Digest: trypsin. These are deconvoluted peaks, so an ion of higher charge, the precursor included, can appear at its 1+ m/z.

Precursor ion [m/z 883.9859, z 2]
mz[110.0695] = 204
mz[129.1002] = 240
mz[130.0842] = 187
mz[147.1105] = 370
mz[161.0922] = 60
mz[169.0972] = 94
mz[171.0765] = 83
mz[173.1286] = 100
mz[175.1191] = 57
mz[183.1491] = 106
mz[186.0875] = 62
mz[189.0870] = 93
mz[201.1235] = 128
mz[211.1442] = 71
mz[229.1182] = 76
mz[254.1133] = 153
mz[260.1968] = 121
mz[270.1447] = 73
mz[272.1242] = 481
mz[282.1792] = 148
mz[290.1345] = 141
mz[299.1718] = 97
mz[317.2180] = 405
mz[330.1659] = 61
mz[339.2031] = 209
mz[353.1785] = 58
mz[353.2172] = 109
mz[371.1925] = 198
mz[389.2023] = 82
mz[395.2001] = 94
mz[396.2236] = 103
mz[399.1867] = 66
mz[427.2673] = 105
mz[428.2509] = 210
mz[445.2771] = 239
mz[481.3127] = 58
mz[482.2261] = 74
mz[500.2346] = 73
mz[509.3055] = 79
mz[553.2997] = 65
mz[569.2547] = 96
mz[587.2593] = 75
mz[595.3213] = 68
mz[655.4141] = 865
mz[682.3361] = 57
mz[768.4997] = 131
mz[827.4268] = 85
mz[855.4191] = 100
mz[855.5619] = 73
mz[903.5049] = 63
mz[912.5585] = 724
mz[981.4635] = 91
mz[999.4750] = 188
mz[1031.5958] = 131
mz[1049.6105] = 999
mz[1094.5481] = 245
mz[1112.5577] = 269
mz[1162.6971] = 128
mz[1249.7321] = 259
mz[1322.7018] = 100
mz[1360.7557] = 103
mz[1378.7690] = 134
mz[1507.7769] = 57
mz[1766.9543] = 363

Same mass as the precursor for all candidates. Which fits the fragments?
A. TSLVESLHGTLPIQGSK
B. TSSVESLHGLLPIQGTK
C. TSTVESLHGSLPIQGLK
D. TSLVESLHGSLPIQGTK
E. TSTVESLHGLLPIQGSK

C fits best. Matched b and y ions by option: 2 for A, 2 for B, 19 for C, 2 for D and 10 for E.

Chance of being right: 0.99
Annotation:
ion	m/z
y1	147.1105
y2	260.1968
y3	317.2180
y4	445.2771
y6	655.4141
y7	768.4997
y9	912.5585
y10	1049.6105
y11	1162.6971
y12	1249.7321
y13	1378.7690
b2	189.0870
b3	290.1345
b4	389.2023
b8	855.4191
b10	999.4750
b11	1112.5577
b13	1322.7018
b15	1507.7769
y1-NH3	130.0842
y4-H2O	427.2673
y4-NH3	428.2509
y10-H2O	1031.5958
y13-H2O	1360.7557
b2-H2O	171.0765
b3-H2O	272.1242
b4-H2O	371.1925
b10-H2O	981.4635
b11-H2O	1094.5481
a2	161.0922
a8	827.4268
p	1766.9543
int. TV-CO	173.1286
int. LP-CO	183.1491
int. QG	186.0875
int. TV	201.1235
int. LP	211.1442
int. VE	229.1182
int. IQG	299.1718
int. TVE	330.1659
int. PIQ	339.2031
int. PIQG	396.2236
int. PIQGL	509.3055
Imm-H	110.0695